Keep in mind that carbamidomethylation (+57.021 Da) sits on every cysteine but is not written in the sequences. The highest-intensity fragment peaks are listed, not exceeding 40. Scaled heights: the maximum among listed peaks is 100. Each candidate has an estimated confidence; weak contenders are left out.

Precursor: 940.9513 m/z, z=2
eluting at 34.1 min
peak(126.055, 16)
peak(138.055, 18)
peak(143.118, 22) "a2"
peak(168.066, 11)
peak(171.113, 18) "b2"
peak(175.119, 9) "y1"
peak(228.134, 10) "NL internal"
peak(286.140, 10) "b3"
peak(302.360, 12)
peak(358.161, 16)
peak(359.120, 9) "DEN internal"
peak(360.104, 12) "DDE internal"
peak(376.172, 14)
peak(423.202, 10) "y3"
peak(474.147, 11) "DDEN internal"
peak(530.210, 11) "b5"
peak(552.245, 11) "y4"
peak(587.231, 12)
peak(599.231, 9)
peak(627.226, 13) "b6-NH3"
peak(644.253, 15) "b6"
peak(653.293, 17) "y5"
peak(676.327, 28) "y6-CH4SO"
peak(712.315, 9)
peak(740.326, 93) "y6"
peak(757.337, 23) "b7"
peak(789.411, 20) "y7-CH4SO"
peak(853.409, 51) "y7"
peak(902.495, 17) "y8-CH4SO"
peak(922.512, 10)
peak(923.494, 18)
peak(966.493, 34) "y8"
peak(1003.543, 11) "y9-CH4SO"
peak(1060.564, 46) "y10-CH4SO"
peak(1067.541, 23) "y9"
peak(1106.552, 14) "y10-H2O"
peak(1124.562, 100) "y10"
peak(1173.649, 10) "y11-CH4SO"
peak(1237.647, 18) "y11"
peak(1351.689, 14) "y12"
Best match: AVDDENLGTLISTEM(ox)TR
Posterior probability: 99%
Also possible: none
PTMs: oxidation on M15 | Chemical formula: C76H129N21O32S | Theoretical neutral mass: 1879.8833 Da | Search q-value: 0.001 | Observed mass: 1879.888 Da | Residues the ladder does not order: A1-V2, D4-E5, M15-T16

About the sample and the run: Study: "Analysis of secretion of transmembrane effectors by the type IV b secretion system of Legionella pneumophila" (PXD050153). The sample derives from Legionella pneumophila. Digested with trypsin. How were the spectra acquired? On Q Exactive, using HCD.